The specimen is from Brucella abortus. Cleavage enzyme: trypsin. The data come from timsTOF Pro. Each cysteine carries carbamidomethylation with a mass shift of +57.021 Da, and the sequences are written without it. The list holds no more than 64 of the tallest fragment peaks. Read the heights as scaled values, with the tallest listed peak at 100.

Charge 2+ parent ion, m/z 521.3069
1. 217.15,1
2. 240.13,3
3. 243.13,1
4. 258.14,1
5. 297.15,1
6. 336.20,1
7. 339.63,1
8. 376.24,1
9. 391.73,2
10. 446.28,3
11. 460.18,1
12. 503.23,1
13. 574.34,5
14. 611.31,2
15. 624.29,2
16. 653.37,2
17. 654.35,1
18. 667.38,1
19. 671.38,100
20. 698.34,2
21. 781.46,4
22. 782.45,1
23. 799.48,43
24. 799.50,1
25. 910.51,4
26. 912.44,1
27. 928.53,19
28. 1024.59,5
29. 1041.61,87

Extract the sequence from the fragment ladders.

The precursor ion (m/z 521.3069, charge 2+) has a neutral mass of 1040.599 Da.

Reading the y ions from the C-terminus, with water plus a proton (19.018) as the start:
y 446.28: +427.26 = a stretch of undetermined residues
y 574.34: +128.06 = Q
y 671.38: +97.04 = P
y 799.48: +128.10 = K
y 928.53: +129.05 = E
From the final y ion to the full peptide (MH+): 113.08 = L/I

b ladder (N-terminus first), start = proton (1.007):
b2 243.13: +242.12 = perhaps E + L/I, or K + N (order unknown)
b 667.38: +424.25 = a stretch of undetermined residues
From the final b ion to the whole peptide (MH+ minus water): 356.22 = a stretch of undetermined residues

Given the precursor mass, the b ion at 667.38 and the y ion at 446.28 break bonds that are 71.05 apart: A

From these steps alone: LEKPQA[356.22]. L is written for L/I.

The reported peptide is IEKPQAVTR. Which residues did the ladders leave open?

356.22 Da is VTR, whose residues add up to 356.217.
Total: 1040.598 Da calculated, 1040.599 Da from the precursor.

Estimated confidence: 99%
Explained peaks: 243.13 [b2], 336.20 [y6^2+], 391.73 [y7-17^2+], 446.28 [y4], 574.34 [y5], 653.37 [y6-18], 654.35 [y6-17], 667.38 [b6], 671.38 [y6], 781.46 [y7-18], 782.45 [y7-17], 799.48 [y7], 910.51 [y8-18], 928.53 [y8], 1041.61 [p]